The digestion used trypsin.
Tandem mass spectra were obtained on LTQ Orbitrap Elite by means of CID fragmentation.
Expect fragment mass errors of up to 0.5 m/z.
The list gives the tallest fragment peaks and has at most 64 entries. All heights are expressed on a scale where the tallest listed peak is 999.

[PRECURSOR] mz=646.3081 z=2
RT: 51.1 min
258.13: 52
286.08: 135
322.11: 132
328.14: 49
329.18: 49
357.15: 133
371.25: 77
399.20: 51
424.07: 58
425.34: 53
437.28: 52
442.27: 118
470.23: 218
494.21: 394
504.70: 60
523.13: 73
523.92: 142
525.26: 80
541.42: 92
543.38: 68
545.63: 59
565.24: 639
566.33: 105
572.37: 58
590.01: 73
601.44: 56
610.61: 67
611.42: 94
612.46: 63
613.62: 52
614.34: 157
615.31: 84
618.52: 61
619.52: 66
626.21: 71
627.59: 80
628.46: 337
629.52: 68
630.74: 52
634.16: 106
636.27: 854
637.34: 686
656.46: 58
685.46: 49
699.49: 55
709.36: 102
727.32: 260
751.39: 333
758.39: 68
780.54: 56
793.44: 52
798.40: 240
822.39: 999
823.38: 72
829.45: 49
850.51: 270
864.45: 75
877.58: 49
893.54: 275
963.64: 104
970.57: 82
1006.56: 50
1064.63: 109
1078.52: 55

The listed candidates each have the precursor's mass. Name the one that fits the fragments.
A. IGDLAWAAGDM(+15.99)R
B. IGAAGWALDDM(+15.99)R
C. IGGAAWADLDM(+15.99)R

IGDLAWAAGDM(+15.99)R, option A.

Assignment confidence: confident, 99%
Fragment ions: 258.13: a3+, 286.08: b3+, 322.11: y2+, 371.25: a4+, 399.20: b4+, 437.28: y3+, 442.27: a5+, 470.23: b5+, 494.21: y4+, 565.24: y5+, 566.33: y5+ M+1, 636.27: y6+, 656.46: b6+, 709.36: b7-H2O+, 727.32: b7+, 780.54: b8-H2O+, 798.40: b8+, 822.39: y7+, 823.38: y7+ M+1, 893.54: y8+, 970.57: b10+, 1006.56: y9+